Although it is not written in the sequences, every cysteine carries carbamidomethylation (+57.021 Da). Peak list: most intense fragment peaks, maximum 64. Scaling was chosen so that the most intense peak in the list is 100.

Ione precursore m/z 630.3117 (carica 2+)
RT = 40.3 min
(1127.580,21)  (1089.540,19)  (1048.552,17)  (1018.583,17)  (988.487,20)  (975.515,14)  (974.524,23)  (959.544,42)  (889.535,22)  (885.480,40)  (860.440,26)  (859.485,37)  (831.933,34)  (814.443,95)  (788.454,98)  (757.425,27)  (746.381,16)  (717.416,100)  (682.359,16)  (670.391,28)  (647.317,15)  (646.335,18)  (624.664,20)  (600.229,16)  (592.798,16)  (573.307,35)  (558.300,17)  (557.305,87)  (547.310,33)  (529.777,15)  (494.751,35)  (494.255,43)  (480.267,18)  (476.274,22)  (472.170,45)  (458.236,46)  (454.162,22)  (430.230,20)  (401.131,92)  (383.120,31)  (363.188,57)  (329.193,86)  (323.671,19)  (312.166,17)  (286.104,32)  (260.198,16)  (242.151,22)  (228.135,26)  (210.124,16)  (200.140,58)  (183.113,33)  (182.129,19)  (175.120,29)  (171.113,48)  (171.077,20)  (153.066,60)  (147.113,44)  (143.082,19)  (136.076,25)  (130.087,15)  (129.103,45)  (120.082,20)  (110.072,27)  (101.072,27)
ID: [Acetyl]-AGDDAAGLAISEK - 90%
Calculated monoisotopic mass: 1258.6041 Da
Intensity explained: 40%
From protein: Flagellin (KB449_35815, A0ABT6TU15)
Protein positions: 39-51
Order not shown by the fragments: A1-G2, S11-E12
Matched peaks: y(1) = 147.113; y(3) = 363.188; y(4) = 476.274; y(5) = 547.310; y(7) = 717.416; y(8) = 788.454; y(9) = 859.485; y(10) = 974.524; y(11) = 1089.540; b(2) = 171.077; b(3) = 286.104; b(4) = 401.131; b(5) = 472.170; b(7) = 600.229; y(1)-H2O = 129.103; y(1)-NH3 = 130.087; b(2)-H2O = 153.066; b(4)-H2O = 383.120; b(5)-H2O = 454.162; a(2) = 143.082; internal-AGL = 242.151

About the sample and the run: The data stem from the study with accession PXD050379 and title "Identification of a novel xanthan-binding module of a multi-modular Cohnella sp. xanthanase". Sample: Cohnella sp. Conditions of this sample: strain: 56 VKM B-36720; genome: JAZDQE000000000; material: culture supernatant (secretome); extract: in-gel tryptic digest. Cleavage enzyme: trypsin. Recorded with HCD fragmentation (instrument: Q Exactive HF).